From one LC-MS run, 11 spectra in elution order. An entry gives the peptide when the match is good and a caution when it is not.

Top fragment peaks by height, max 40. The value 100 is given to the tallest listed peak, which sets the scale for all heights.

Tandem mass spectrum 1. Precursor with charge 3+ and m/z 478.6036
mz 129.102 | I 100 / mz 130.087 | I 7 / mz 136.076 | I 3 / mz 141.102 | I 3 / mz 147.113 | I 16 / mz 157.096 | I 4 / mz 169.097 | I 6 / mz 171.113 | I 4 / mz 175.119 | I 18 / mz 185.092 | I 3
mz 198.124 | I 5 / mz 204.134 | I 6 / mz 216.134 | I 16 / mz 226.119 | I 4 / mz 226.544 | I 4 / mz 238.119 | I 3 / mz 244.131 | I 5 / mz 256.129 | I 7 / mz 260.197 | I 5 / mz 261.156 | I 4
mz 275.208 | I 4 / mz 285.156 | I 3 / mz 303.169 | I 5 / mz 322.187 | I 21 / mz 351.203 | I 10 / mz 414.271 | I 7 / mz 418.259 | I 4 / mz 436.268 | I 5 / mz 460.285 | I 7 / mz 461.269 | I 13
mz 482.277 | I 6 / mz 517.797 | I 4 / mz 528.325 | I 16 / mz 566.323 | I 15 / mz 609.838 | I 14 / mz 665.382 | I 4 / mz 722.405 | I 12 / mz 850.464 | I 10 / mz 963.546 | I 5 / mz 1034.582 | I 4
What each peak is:
175.12 y1 +R
528.33 y4 +PQK
665.38 y5 +H
722.41 y6 +G
850.46 y7 +Q
963.55 y8 +L
482.28 y8++
1034.58 y9 +A
517.80 y9++
566.32 y10++ +P
609.84 y11++ +S
216.13 b2 +SK
303.17 b3 +S
198.12 b2-H2O
285.16 b3-H2O
238.12 int(SPA-H2O)
256.13 int(SPA)
Shortlist:
1. SKSPALQGHPQKR | near certain

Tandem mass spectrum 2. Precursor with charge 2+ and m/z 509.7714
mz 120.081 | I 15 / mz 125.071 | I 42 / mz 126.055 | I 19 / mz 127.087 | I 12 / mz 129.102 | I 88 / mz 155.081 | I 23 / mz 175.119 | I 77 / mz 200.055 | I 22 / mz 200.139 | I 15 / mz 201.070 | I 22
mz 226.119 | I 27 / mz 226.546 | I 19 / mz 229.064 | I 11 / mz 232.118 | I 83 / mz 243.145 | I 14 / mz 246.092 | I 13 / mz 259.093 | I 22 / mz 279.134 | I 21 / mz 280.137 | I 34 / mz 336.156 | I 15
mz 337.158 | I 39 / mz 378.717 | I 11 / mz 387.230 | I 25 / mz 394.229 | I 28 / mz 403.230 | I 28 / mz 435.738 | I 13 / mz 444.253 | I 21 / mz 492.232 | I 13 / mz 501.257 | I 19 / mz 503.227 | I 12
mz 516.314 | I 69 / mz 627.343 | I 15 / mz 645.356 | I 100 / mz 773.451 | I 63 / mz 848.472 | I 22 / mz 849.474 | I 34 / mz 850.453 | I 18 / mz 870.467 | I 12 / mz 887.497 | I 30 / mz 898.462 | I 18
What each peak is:
175.12 y1 +R
403.23 y3 +LD
516.31 y4 +I
645.36 y5 +E
773.45 y6 +K
387.23 y6++
887.50 y7 +N
444.25 y7++
246.09 b2 +MN
503.23 b4 +KE
627.34 y5-H2O
378.72 y6-NH3++
870.47 y7-NH3
435.74 y7-NH3++
229.06 b2-NH3
501.26 prec-NH3++
243.15 int(NK)
Shortlist:
1. MNKEILDR | near certain

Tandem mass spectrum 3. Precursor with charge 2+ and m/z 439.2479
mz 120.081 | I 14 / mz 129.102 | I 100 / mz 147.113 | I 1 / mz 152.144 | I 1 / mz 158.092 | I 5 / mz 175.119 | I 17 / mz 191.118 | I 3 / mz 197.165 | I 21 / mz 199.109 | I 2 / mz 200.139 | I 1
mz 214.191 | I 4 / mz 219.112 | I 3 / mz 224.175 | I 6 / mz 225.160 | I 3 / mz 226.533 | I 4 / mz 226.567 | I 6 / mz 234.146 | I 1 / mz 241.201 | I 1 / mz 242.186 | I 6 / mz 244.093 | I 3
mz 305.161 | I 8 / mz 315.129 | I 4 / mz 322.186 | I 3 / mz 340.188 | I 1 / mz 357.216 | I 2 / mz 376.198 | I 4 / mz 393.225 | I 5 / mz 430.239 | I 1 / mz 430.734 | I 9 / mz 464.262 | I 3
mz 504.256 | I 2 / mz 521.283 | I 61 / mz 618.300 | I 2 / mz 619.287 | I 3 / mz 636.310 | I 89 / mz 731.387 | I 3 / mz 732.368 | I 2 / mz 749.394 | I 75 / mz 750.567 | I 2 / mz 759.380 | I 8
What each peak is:
175.12 y1 +R
322.19 y2 +F
393.23 y3 +A
464.26 y4 +A
521.28 y5 +G
636.31 y6 +D
749.39 y7 +L
242.19 b2 +KL
357.22 b3 +D
158.09 y1-NH3
305.16 y2-NH3
376.20 y3-NH3
504.26 y5-NH3
618.30 y6-H2O
619.29 y6-NH3
731.39 y7-H2O
732.37 y7-NH3
224.18 b2-H2O
225.16 b2-NH3
340.19 b3-NH3
199.11 b4-NH3++
214.19 a2
430.24 prec-H2O++
430.73 prec-NH3++
191.12 int(AF-CO)
219.11 int(AF)
244.09 int(DGA)
315.13 int(DGAA)
120.08 imm. F
Shortlist:
1. KLDGAAFR | near certain

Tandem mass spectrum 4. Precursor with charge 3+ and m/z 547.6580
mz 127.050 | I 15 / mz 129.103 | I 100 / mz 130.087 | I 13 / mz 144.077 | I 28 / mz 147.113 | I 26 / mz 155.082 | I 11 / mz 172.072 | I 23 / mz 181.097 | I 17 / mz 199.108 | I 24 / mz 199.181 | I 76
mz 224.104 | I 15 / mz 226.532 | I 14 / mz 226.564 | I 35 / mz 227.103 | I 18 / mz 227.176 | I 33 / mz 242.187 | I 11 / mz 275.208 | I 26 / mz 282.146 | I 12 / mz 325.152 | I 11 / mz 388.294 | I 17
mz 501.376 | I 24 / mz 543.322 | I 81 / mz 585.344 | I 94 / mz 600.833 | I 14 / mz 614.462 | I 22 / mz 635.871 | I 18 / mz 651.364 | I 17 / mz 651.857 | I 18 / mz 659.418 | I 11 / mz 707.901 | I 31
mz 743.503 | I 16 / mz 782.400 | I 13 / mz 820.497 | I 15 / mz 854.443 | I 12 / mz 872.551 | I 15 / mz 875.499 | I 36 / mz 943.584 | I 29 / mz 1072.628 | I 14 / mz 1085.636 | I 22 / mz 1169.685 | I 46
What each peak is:
659.42 y5
875.50 y7 +TD
1085.64 y9 +PI
543.32 y9++
600.83 y10++ +D
651.36 y11++ +T
707.90 y12++ +L
227.18 b2 +LL
199.18 a2
Shortlist:
1. LLLTDPITDKKVER | very likely

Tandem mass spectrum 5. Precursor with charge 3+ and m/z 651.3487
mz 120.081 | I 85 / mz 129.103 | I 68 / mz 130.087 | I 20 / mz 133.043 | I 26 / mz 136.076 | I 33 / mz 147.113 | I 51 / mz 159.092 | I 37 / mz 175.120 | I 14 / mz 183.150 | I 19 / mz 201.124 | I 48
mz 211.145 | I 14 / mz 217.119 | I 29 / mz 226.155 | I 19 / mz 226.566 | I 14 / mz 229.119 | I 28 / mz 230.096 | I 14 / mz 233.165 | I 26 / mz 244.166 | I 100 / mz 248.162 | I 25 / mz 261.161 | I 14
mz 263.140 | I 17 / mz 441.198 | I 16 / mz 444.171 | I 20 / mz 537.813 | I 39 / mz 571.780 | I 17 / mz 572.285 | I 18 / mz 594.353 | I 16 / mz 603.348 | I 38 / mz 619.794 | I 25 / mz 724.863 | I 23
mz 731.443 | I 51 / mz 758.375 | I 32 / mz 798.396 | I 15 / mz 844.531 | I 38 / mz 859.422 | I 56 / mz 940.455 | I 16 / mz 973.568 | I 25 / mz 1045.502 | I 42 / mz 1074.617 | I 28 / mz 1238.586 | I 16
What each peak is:
147.11 y1 +K
244.17 y2 +P
1238.59 b11
619.79 b11++
724.86 b13++ +PI
798.40 b14++ +F
129.10 y1-H2O
130.09 y1-NH3
226.16 y2-H2O
120.08 imm. F
136.08 imm. Y
Shortlist:
1. EIRGDKGFGYDPIFIPK | very likely
Probably co-isolated: C[+57.0215]PWTYEAFTK, 2+, precursor 651.80. Ions: y2 248.16, b3 444.17, y6 758.38, y7 859.42, y8 1045.50

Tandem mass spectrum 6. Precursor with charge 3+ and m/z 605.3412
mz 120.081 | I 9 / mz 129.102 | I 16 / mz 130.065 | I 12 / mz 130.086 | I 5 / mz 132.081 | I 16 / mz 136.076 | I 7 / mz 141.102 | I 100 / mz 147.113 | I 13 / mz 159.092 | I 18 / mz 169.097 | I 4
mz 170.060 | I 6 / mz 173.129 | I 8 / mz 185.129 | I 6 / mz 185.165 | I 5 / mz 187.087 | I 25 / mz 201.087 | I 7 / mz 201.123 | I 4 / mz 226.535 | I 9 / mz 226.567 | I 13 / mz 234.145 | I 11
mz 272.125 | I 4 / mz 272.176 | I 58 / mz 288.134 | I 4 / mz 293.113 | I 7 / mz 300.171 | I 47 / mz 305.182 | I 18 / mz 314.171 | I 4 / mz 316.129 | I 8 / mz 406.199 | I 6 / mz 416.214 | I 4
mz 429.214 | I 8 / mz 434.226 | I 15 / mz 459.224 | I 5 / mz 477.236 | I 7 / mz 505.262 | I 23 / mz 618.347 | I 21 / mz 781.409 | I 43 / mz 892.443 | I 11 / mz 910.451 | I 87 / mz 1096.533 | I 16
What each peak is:
147.11 y1 +K
201.12 b2 +VT
129.10 y1-H2O
130.09 y1-NH3
173.13 a2
120.08 imm. F
136.08 imm. Y
Shortlist:
1. VTPALTQKEYFLYLK | toss-up
Probably co-isolated: LWEYLAEASK, 2+, precursor 605.31. Ions: y2 234.15, b2 300.17, y3 305.18, b3 429.21, y4 434.23, y5 505.26, y6 618.35, y7 781.41, y8 910.45, y9 1096.53

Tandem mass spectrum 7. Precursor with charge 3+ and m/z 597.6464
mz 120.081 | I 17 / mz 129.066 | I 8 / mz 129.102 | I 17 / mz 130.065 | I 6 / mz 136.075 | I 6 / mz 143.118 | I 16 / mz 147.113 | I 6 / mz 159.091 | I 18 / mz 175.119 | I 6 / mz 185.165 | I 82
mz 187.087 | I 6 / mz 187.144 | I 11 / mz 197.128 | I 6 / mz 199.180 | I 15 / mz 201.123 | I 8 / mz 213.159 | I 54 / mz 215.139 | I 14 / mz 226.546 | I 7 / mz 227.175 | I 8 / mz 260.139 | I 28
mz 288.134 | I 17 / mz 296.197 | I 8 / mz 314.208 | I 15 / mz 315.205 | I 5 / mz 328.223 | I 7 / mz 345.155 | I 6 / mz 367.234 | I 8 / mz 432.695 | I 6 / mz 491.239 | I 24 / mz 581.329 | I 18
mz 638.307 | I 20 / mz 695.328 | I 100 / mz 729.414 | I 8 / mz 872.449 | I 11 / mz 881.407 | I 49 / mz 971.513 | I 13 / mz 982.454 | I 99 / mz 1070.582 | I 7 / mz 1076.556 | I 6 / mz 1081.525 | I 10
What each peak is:
147.11 y1 +K
729.41 y6
1076.56 y9 +FEA
227.18 b2 +LL
129.10 y1-H2O
199.18 a2
328.22 a3
120.08 imm. F
Shortlist:
1. LLEDIMFEAPEVEKK | very likely
Probably co-isolated: IVTWGFGAMGR, 2+, precursor 597.81. Ions: y1 175.12, b2 213.16, b3 314.21, y5 491.24, y6 638.31, y7 695.33, y8 881.41, y9 982.45, y10 1081.53

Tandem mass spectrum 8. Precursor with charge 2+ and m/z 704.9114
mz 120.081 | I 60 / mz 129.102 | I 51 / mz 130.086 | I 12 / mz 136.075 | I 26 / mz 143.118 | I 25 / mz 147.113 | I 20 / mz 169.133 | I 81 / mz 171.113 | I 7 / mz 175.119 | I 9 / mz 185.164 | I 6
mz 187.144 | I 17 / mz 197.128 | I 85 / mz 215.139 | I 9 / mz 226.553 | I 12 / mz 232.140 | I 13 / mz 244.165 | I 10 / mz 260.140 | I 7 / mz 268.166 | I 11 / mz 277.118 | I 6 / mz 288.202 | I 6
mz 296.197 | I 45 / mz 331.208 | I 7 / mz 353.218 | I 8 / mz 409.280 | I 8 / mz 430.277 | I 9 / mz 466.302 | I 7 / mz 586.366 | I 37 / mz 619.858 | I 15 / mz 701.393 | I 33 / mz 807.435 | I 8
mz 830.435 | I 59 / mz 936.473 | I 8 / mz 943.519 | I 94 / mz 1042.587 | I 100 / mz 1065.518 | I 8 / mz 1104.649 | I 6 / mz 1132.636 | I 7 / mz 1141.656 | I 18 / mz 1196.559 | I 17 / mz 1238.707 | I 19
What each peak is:
175.12 y1 +R
232.14 y2 +G
331.21 y3 +V
430.28 y4 +V
586.37 y6 +GV
701.39 y7 +D
830.44 y8 +E
943.52 y9 +L
1042.59 y10 +V
1141.66 y11 +V
1238.71 y12 +P
619.86 y12++
171.11 b2 +GI
268.17 b3 +P
466.30 b5 +VV
143.12 a2
169.13 int(PV-CO)
197.13 int(PV)
296.20 int(PVV)
409.28 int(IPVV)
Shortlist:
1. GIPVVLEDGVVVGR | near certain

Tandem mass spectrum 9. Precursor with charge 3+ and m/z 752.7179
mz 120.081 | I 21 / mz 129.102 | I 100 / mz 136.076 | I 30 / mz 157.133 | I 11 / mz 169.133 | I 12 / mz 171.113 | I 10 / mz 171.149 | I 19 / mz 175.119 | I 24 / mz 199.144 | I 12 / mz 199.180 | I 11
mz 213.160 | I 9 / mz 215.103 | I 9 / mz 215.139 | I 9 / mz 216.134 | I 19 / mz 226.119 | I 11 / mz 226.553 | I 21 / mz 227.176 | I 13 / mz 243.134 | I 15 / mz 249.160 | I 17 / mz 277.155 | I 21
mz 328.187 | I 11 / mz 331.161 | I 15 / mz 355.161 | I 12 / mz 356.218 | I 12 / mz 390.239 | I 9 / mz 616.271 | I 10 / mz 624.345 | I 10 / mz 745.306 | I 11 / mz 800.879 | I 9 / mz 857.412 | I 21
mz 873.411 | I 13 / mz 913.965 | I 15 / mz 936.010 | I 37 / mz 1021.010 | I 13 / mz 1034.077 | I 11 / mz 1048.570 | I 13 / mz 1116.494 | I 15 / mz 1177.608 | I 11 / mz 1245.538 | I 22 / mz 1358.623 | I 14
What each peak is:
175.12 y1 +R
616.27 y4 +YYD
873.41 y6 +KE
1116.49 y8 +NE
1245.54 y9 +E
1358.62 y10 +L
800.88 y12++ +EL
857.41 y13++ +L
913.97 y14++ +L
1021.01 y16++ +DV
216.13 b2 +SK
331.16 b3 +D
328.19 int(DVL)
356.22 int(LLE)
136.08 imm. Y
Shortlist:
1. SKDVLLELLENEKEYYDR | near certain

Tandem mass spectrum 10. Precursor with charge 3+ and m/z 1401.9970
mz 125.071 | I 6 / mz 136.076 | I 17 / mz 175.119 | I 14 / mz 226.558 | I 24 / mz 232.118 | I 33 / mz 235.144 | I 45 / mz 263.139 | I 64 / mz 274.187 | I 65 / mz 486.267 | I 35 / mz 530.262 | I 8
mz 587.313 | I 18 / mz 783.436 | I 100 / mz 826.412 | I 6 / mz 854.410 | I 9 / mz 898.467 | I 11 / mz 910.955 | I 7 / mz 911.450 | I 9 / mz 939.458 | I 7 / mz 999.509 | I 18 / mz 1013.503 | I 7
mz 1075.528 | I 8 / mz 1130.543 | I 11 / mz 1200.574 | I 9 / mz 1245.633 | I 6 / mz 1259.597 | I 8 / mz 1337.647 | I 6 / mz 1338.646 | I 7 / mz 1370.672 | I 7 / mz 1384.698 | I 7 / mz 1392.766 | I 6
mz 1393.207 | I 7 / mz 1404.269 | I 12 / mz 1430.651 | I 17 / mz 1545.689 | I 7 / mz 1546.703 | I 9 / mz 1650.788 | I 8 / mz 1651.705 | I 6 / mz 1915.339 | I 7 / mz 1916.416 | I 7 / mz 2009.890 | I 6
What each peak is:
175.12 y1 +R
274.19 y2 +V
486.27 y4 +PD
587.31 y5 +T
783.44 y7 +PV
898.47 y8 +D
999.51 y9 +T
1130.54 y10 +M
1259.60 y11 +E
1430.65 y13 +GN
1545.69 y14 +D
263.14 b2 +YV
1337.65 b12
1013.50 b18++
235.14 a2
530.26 int(PGFID)
136.08 imm. Y
1338.65 b12 iso1
1546.70 y14 iso1
Shortlist:
1. YVLPGFIDAHSHIGLFEEGIGFMQDGNEMTDPVTPDVR | very likely

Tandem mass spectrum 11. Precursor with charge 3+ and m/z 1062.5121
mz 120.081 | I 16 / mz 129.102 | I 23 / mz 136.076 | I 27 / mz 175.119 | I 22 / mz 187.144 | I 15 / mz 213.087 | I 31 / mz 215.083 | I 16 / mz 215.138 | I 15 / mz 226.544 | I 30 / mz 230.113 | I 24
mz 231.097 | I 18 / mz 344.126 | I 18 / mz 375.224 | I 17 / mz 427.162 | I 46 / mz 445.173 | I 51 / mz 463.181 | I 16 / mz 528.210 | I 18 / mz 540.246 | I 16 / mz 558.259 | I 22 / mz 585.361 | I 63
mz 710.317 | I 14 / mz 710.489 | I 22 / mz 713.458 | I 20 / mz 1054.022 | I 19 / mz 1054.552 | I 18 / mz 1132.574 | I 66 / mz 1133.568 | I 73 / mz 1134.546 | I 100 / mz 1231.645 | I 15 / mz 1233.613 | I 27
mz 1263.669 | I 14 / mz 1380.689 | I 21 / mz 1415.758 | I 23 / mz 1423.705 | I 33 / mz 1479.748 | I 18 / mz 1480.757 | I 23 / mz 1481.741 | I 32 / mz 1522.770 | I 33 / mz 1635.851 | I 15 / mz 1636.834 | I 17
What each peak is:
375.22 y3 +VEK
585.36 y5 +PI
713.46 y6 +K
1263.67 y10
1423.71 y11 +C[+57.0215]
1522.77 y12 +V
1635.85 y13 +I
231.10 b2 +ET
463.18 b4 +MT
129.10 y1-H2O
1133.57 y19-H2O++
213.09 b2-H2O
344.13 b3-H2O
445.17 b4-H2O
558.26 b5-H2O
187.14 int(TI-CO)
215.14 int(TI)
136.08 imm. Y
Shortlist:
1. ETMTIYYDTLM[+15.9949]TAIVC[+57.0215]SNYWKPIVEK | very likely

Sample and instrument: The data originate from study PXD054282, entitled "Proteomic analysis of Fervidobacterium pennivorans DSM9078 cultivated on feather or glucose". Species of origin: Fervidobacterium pennivorans DSM 9078. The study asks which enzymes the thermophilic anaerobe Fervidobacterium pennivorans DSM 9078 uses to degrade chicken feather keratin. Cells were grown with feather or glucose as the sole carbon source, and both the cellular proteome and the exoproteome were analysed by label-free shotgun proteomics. The sample: strain: DSM 9078; genome: CP003260. Proteolysis: trypsin. Measurements were performed with Orbitrap Exploris 480 as the instrument.